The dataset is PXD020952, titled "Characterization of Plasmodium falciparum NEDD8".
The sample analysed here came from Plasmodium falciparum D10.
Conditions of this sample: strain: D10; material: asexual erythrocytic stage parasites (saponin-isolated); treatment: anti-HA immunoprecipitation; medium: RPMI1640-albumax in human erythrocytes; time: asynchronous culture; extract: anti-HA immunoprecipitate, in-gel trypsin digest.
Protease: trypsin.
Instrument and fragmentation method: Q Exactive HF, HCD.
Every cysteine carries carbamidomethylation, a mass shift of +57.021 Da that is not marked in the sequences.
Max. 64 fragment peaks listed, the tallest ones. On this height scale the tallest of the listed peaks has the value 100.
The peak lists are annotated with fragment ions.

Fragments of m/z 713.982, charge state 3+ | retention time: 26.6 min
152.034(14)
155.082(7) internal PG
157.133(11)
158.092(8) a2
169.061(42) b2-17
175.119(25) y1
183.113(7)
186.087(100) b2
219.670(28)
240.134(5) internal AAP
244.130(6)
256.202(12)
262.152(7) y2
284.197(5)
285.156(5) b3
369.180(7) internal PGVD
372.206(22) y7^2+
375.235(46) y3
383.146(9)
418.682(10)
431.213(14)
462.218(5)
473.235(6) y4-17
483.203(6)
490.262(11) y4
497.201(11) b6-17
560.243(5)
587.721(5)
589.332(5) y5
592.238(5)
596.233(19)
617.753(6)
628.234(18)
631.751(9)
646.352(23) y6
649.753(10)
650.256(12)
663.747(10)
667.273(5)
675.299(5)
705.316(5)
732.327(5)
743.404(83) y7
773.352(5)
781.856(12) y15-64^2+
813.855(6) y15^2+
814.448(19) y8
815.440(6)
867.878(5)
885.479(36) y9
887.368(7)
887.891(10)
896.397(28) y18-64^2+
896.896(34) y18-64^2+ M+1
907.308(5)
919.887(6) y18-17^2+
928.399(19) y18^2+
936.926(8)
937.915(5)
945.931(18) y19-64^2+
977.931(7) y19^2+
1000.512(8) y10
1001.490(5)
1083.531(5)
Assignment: GQVGGDVNVEM(ox)DAAPGVDLSR + a calcium ion in place of two protons (+37.947 Da) (site open) (strong)
Protein: Keratin, type I cytoskeletal 14 (KRT14, P02533) | Taxon: Homo sapiens